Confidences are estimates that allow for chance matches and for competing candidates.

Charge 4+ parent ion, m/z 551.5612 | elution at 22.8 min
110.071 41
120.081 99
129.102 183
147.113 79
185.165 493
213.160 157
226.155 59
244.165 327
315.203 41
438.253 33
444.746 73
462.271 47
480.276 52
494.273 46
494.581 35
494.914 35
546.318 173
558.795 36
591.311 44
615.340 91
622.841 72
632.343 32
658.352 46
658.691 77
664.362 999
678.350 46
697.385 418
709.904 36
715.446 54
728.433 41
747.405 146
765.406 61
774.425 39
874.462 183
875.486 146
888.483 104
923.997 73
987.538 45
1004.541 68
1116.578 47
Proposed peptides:
#1 IVFADRGKVNVEKGVEFAPK, 0.99
Modified residues: none
Elemental formula: C101H163N27O28
Theoretical neutral mass: 2202.2161 Da
Precursor error: -0.2 ppm
Intensity explained: 67%
Cleavages seen: 11 of 19
From protein: Phosphoribosyl-AMP cyclohydrolase (hisI, B2UPH1)
Residues: 10-29
Organism: Akkermansia muciniphila
Residues whose order the peaks leave open: A4-V11, G14-V15
Fragment ions:
664.362	y18+++
185.165	a2+
697.385	y19+++
244.165	y2+
129.102	y1-H2O+
213.160	b2+
747.405	y7+
120.081	imm(F)
615.340	y17+++
147.113	y1+
1004.541	y9+
226.155	y2-H2O+
462.271	y4+
591.311	y5+
315.203	y3+
438.253	y8++

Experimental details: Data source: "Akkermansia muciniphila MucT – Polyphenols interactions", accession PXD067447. Sample: Akkermansia muciniphila ATCC BAA-835. Recorded for this sample: strain: MucT (ATCC BAA-835); material: cells; medium: basal medium; treatment: vehicle control; time: 21 h. Protein cleavage by trypsin. Measured on Orbitrap Exploris 480 (HCD).